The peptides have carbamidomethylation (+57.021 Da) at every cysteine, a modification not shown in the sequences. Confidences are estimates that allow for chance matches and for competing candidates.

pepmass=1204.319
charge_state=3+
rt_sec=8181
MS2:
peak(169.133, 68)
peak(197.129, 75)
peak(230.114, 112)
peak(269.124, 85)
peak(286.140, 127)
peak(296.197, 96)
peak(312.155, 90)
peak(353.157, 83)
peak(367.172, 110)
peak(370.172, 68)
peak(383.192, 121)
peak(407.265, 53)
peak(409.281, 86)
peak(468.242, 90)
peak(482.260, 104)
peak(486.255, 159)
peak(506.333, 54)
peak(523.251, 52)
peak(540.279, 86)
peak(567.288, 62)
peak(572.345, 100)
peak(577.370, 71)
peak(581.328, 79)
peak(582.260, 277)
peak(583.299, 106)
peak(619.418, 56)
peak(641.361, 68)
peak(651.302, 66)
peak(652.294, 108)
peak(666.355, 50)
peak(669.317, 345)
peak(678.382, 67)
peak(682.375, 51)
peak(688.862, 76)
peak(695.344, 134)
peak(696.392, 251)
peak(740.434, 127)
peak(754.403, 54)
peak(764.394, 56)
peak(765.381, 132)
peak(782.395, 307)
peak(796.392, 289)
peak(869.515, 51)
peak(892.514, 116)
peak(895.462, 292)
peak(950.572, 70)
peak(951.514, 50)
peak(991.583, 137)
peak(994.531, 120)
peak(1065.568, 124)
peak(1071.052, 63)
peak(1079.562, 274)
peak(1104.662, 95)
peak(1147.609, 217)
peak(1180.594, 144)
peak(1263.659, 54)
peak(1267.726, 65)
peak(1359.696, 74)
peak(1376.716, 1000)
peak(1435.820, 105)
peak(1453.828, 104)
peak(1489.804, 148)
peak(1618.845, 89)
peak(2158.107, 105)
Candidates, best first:
1. VADLSPIPVVLYSVPGNTGLELPVDAVVTLSQHPN (99%)
Calculated monoisotopic mass: 3609.9294 Da
Source protein: 4-hydroxy-2-oxoglutarate aldolase, mitochondrial (Hoga1, A6JHA2)
Specificity: one end was not made by the enzyme
Marked peaks: 169.133 -> internal-PV-CO, 197.129 -> internal-PV, 230.114 -> y2, 269.124 -> internal-PGN, 286.140 -> b3, 296.197 -> internal-PVV, 312.155 -> internal-PVD, 353.157 -> internal-SQH, 367.172 -> y3, 370.172 -> internal-PGNT, 383.192 -> internal-PVDA, 407.265 -> internal-PIPV, 409.281 -> internal-IPVV, 468.242 -> b5-H2O, 482.260 -> internal-PVDAV, 486.255 -> b5, 506.333 -> internal-PIPVV, 540.279 -> internal-PGNTGL, 572.345 -> internal-PVVLY, 581.328 -> internal-PVDAVV, 582.260 -> y5, 619.418 -> internal-PIPVVL, 678.382 -> b7-H2O, 688.862 -> y13++, 695.344 -> y6, 696.392 -> b7, 796.392 -> y7, 892.514 -> b9, 895.462 -> y8, 991.583 -> b10, 994.531 -> y9, 1065.568 -> y10, 1071.052 -> y21-NH3++, 1079.562 -> y21++, 1104.662 -> b11, 1147.609 -> y33+++, 1180.594 -> y11, 1267.726 -> b12, 1359.696 -> y13-NH3, 1376.716 -> y13, 1435.820 -> b14-H2O, 1453.828 -> b14, 1489.804 -> y14, 1618.845 -> y15, 2158.107 -> y21

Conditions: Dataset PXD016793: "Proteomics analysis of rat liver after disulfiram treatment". The biological source of the sample is Rattus norvegicus. Recorded for this sample: strain: Sprague-Dawley; material: liver; treatment: disulfiram; dose: 100 mg/kg body weight; medium: standard diet; time: 12 weeks. Peptides were produced with trypsin as the protease. Fragmentation was carried out by HCD, with Q Exactive as the instrument.